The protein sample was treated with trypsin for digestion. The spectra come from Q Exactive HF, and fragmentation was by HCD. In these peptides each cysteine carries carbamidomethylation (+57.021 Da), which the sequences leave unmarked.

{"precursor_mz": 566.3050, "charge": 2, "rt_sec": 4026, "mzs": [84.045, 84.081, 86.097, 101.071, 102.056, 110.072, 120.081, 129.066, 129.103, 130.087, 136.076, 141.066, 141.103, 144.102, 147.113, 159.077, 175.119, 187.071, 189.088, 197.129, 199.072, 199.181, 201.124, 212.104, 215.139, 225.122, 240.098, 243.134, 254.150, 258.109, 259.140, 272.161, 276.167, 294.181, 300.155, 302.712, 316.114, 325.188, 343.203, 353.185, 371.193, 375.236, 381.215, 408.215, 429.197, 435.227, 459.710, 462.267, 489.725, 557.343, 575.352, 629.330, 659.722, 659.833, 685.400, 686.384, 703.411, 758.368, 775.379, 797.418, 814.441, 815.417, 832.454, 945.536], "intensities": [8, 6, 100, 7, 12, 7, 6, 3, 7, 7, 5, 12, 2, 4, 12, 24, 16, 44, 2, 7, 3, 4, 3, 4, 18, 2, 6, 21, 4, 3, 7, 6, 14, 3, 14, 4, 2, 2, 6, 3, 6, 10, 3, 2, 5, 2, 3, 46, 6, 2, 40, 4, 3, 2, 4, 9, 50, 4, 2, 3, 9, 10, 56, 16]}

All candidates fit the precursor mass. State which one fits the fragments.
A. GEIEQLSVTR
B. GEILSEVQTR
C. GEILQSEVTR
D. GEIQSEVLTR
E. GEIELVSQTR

Answer: A (GEIEQLSVTR). Match counts for b and y ions: 11 for A, 6 for B, 7 for C, 6 for D and 8 for E.

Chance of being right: 0.99
What each peak is: 175.119 y1+ | 276.167 y2+ | 375.236 y3+ | 462.267 y4+ | 575.352 y5+ | 703.411 y6+ | 832.454 y7+ | 945.536 y8+ | 187.071 b2+ | 300.155 b3+ | 429.197 b4+ | 259.140 y2-NH3+ | 557.343 y5-H2O+ | 685.400 y6-H2O+ | 686.384 y6-NH3+ | 343.203 y6-H2O++ | 814.441 y7-H2O+ | 408.215 y7-NH3++ | 159.077 a2+ | 272.161 a3+ | 201.124 int LS | 215.139 int EI-CO | 225.122 int EI-H2O | 240.098 int EQ-H2O | 243.134 int EI | 258.109 int EQ | 353.185 int IEQ-H2O | 371.193 int IEQ | 84.045 imm. E-H2O | 86.097 imm. L/I | 101.071 imm. Q | 102.056 imm. E